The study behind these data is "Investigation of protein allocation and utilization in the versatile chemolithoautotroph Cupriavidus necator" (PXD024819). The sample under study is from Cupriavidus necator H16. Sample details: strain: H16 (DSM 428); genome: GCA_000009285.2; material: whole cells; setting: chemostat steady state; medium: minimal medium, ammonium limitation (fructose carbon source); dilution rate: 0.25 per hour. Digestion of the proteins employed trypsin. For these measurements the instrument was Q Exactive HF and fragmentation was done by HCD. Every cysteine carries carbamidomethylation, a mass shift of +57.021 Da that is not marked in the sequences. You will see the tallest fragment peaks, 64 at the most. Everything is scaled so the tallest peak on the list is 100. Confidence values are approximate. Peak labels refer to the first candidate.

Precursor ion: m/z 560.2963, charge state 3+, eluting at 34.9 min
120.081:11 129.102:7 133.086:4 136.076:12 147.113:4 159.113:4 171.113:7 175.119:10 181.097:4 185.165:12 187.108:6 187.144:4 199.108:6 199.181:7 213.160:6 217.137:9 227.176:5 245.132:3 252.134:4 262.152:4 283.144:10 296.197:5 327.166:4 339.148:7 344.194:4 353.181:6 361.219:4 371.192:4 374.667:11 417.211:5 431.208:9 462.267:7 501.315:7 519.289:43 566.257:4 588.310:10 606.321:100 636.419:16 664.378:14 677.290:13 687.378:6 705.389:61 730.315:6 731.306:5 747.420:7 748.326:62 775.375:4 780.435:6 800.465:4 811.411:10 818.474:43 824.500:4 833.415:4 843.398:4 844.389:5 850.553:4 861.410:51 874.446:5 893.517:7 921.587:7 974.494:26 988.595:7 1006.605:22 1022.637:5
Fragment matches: {"175.119": "y1 +R", "262.152": "y2 +S", "361.219": "y3 +V", "462.267": "y4 +T", "519.289": "y5 +G", "606.321": "y6 +S", "705.389": "y7 +V", "818.474": "y8 +L", "677.290": "b5", "339.148": "b5++", "748.326": "b6 +A", "374.667": "b6++", "861.410": "b7 +I", "431.208": "b7++", "974.494": "b8 +L", "344.194": "y3-NH3", "588.310": "y6-H2O", "687.378": "y7-H2O", "800.465": "y8-H2O", "730.315": "b6-H2O", "731.306": "b6-NH3", "843.398": "b7-H2O", "844.389": "b7-NH3", "833.415": "a7", "159.113": "internal VS-CO", "185.165": "internal LV-CO", "187.108": "internal VS", "199.181": "internal IL-CO", "213.160": "internal LV", "227.176": "internal IL"}
Putative IDs:
- KW[+31.9898]DSQAILVSGTVSR (0.85)
Mods: dioxidation on W2 | Formula: C72H119N21O25 | Precursor mass error: -0.9 ppm | Bonds covered: 10 of 14 | Source protein: Hypothetical lipoprotein (H16_B2304, Q0JYT8) | Protein positions: 72-86